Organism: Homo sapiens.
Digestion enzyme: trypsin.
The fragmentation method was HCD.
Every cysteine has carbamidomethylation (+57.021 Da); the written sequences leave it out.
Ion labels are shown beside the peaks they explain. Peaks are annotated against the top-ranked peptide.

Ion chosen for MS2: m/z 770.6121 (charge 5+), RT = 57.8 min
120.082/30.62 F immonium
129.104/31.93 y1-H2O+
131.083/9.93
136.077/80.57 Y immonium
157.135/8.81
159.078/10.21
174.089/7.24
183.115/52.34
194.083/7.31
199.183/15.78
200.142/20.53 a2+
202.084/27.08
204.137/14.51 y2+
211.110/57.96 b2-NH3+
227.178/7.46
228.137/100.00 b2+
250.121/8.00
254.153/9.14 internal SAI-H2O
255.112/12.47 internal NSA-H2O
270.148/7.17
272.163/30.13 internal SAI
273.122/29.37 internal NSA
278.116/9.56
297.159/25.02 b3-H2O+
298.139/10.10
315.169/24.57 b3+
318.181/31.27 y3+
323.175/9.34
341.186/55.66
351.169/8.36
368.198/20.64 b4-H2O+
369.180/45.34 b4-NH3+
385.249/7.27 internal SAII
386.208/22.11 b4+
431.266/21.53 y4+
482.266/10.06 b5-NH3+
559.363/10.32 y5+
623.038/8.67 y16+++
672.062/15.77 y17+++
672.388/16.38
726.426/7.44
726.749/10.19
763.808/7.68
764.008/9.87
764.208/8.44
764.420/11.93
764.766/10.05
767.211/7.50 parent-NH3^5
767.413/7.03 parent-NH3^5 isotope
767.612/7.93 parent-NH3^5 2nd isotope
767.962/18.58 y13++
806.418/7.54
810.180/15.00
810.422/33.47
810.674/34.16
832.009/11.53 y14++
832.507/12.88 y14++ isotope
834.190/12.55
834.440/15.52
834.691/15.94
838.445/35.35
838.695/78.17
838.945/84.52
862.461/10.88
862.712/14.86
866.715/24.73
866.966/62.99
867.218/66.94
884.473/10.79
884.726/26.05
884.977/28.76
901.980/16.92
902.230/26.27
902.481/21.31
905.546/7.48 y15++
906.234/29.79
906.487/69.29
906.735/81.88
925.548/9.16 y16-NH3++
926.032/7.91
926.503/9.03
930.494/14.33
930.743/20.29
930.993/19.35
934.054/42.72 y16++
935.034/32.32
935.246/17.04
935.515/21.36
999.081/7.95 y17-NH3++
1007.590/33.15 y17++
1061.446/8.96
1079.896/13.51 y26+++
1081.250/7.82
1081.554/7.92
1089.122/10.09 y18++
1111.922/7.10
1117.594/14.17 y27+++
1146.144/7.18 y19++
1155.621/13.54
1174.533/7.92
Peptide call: LNSAIIYDRDFSYNYFGFKTLERSYLLKINGK (very high)
Modifications: none; Formula: C180H270N44O50; Theoretical neutral mass: 3847.9937 Da; Error: +7.9 ppm; Matched intensity: 39%; Backbone bonds with an ion: 16 of 31; Organism: Homo sapiens; Residues the ladder does not order: L1-N2, Y7-Y13, T20-L27, G31-K32